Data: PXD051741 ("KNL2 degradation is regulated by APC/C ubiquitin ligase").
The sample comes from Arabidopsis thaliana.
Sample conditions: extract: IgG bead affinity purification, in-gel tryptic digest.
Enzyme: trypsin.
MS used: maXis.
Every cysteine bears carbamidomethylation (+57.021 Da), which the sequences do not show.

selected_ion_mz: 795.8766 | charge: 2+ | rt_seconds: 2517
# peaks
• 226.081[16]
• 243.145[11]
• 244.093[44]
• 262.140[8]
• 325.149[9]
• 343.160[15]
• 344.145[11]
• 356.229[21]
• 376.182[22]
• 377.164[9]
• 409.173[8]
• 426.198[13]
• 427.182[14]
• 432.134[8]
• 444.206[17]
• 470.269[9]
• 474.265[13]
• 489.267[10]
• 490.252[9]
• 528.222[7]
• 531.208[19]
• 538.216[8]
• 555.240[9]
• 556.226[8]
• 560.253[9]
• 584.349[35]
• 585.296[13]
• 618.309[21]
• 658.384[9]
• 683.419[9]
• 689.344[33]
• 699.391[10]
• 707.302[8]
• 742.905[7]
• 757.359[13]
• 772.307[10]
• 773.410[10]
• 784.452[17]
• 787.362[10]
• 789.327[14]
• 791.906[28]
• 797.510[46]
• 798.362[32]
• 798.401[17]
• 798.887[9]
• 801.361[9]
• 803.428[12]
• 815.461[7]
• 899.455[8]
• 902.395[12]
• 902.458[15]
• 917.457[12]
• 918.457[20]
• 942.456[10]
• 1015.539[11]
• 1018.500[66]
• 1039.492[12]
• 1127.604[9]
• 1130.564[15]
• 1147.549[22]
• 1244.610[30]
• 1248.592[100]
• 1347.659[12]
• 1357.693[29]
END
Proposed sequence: (ac)-SNVTETDIAEINDK (85%)
Mods: acetylation on the N-terminus
Molecular formula: C65H107N17O29
Bond coverage: 11 of 13
Precursor neutral mass: 1589.739 Da
Order not shown by the fragments: S1-N2, D13-K14
Annotation: 226.08 b2-H2O, 244.09 b2, 262.14 y2, 325.15 b3-H2O, 343.16 b3, 376.18 y3, 426.20 b4-H2O, 427.18 b4-NH3, 444.21 b4, 489.27 y4, 555.24 b5-H2O, 556.23 b5-NH3, 618.31 y5, 689.34 y6, 772.31 b7-NH3, 787.36 precursor-NH3 2+, 789.33 b7, 899.46 y8-H2O, 902.40 b8, 917.46 y8, 1018.50 y9, 1147.55 y10, 1248.59 y11, 1347.66 y12